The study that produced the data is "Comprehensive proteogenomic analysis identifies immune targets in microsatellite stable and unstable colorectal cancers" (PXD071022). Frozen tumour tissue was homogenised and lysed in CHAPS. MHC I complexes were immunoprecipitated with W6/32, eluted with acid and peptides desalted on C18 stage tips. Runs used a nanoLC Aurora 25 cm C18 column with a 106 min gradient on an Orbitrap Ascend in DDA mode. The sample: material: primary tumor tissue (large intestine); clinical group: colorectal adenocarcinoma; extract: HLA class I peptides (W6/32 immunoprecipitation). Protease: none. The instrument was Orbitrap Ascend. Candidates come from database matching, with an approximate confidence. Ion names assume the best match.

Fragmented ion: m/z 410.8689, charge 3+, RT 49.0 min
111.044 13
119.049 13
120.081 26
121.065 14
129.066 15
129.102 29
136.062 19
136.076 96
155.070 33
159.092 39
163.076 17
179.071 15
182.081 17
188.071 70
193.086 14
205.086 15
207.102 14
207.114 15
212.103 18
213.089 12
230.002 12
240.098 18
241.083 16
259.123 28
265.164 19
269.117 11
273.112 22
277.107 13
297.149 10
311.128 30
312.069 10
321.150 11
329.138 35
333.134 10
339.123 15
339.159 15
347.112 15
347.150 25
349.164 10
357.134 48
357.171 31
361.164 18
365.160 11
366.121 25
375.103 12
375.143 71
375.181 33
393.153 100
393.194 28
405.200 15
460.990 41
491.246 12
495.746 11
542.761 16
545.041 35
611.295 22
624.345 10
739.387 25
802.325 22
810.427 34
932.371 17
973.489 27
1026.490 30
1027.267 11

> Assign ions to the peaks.
ion	m/z
immonium Y	136.08
immonium W	159.09
b2-H2O+	240.10
b2-NH3+	241.08
y4-H2O++	297.15
y8-H2O++	542.76
y4+	611.30
y5+	739.39
y6+	810.43
y7+	973.49
b8+	1026.49

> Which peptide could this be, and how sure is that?
QEYAKRYSW
Assignment confidence: 99%

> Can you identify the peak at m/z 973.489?
Assignment for m/z 973.489: y7+, i.e. the last 7 residues (YAKRYSW), charge 1+.